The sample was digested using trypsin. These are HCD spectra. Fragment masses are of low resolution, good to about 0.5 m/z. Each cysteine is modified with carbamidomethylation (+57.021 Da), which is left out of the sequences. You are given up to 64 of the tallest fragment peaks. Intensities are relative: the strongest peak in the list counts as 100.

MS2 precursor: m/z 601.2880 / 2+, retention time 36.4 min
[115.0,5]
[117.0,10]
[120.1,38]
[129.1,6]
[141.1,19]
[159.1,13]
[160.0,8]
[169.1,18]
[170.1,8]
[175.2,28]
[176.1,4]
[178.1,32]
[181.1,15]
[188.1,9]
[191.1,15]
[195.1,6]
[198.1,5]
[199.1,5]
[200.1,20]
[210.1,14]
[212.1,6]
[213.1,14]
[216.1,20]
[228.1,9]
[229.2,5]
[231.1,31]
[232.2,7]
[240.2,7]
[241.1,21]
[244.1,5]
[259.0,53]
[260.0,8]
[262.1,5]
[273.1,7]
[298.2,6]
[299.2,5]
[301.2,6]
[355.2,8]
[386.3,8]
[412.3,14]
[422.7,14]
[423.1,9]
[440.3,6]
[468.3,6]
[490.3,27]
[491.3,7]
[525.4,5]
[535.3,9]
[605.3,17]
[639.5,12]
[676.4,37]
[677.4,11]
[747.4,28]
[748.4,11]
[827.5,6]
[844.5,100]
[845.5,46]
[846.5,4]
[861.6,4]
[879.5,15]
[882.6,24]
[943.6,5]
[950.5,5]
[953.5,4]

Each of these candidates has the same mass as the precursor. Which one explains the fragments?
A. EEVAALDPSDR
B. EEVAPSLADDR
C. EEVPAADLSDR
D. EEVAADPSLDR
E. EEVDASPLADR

C, namely EEVPAADLSDR.

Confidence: confident
Identified fragments:
- 844.5: y8
- 259.0: b2
- 845.5: y8 isotope
- 676.4: y6
- 231.1: a2
- 747.4: y7
- 175.2: y1
- 490.3: y4
- 241.1: b2-H2O
- 605.3: y5
- 422.7: y8^2
- 748.4: y7 isotope
- 677.4: y6 isotope
- 491.3: y4 isotope
- 273.1: y2-NH3
- 827.5: y8-NH3
- 943.6: y9